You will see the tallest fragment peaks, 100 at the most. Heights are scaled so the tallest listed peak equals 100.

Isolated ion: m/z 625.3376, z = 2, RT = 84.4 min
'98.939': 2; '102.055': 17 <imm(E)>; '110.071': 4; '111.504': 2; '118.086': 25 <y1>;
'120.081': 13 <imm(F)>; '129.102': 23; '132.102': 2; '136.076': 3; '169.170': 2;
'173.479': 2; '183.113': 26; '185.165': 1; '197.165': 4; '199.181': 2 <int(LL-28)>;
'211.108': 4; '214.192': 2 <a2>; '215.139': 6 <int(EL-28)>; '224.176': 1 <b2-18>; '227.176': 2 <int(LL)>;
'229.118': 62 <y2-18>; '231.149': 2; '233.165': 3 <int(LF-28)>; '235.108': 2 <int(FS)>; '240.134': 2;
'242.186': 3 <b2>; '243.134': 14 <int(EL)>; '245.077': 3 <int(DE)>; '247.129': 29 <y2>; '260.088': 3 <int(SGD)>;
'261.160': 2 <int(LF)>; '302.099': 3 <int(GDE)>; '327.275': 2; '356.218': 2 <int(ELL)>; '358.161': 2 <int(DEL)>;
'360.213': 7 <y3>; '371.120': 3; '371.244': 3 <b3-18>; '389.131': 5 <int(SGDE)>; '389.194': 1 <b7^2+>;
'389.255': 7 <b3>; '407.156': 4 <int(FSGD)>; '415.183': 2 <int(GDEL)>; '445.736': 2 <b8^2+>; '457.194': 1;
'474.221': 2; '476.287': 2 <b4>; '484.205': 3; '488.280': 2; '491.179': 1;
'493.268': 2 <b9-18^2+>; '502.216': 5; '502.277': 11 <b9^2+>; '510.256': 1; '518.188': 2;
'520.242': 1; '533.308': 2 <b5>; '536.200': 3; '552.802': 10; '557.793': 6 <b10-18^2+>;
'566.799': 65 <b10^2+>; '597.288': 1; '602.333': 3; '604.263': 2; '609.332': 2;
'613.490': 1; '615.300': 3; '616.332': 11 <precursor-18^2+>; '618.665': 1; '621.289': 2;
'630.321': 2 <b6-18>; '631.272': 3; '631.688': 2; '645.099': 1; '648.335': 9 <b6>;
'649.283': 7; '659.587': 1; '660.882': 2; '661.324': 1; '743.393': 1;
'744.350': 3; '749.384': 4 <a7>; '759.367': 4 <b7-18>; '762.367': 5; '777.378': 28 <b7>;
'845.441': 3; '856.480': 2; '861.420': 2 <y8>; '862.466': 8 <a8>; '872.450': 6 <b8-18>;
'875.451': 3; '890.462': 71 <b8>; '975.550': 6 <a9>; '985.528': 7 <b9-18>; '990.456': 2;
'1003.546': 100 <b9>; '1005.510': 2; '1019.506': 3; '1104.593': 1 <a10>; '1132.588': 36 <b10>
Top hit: KLFSGDELLEV
How sure: confident
PTMs: none
Calculated mass: 1248.6602 Da
Protein's organism: Homo sapiens
Measured neutral mass: 1248.661 Da
Order not fixed by the main ion series: K1-L2

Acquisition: The biological material was derived from Homo sapiens. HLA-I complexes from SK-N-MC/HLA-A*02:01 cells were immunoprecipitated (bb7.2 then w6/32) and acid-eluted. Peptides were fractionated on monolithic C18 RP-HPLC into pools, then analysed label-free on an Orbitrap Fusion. Experimental condition: run type: fraction series; strain: SK-N-MC expressing HLA-A*02:01; material: cells; health: Ewing sarcoma; treatment: interferon gamma; dose: 100 IU/mL; time: 24 h; extract: HLA class I peptides (bb7.2 immunoprecipitation); fraction: 10. Keep in mind that nobody digested this sample with a protease before measuring it. How were the spectra acquired? On Orbitrap Fusion, using HCD.